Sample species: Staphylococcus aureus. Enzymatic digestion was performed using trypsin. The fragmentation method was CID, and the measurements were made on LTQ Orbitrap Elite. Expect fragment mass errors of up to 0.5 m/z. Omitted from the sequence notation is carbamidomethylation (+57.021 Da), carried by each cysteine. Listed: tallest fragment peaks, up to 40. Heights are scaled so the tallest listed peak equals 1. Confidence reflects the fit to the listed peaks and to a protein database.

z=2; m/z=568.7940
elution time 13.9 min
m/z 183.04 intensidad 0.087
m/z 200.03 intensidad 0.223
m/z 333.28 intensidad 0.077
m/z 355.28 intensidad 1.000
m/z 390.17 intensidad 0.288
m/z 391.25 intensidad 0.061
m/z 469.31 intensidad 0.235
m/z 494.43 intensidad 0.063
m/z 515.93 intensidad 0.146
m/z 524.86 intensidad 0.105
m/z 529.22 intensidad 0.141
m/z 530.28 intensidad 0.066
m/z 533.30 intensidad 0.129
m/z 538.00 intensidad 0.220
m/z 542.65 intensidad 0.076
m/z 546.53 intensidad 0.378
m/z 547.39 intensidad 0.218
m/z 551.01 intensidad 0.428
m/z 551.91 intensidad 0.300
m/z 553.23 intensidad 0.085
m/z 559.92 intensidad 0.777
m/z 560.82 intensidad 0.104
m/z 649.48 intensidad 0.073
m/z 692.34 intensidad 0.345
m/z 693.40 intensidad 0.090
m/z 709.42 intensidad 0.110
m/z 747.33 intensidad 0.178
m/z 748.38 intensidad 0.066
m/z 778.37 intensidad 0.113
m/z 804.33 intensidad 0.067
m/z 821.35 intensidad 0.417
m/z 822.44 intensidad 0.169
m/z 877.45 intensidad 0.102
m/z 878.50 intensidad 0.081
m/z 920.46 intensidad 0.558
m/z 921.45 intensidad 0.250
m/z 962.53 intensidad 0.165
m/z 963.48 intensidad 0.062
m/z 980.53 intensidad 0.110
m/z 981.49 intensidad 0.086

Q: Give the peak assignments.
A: 333.28 y_3, 390.17 y_4, 546.53 y_5, 709.42 y_6, 355.28 y_6++, 469.31 y_8++, 533.30 y_9++, 200.03 b_2, 747.33 b_6, 804.33 b_7, 962.53 b_9, 529.22 y_5-NH3, 183.04 b_2-NH3, 877.45 a_8, 559.92 precursor-H2O++, 391.25 y_4 isotope, 530.28 y_5-NH3 isotope, 748.38 b_6 isotope, 963.48 b_9 isotope

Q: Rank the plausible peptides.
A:
  AQVEYRGTGR [99%]

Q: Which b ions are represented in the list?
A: b2, b6, b7 and b9.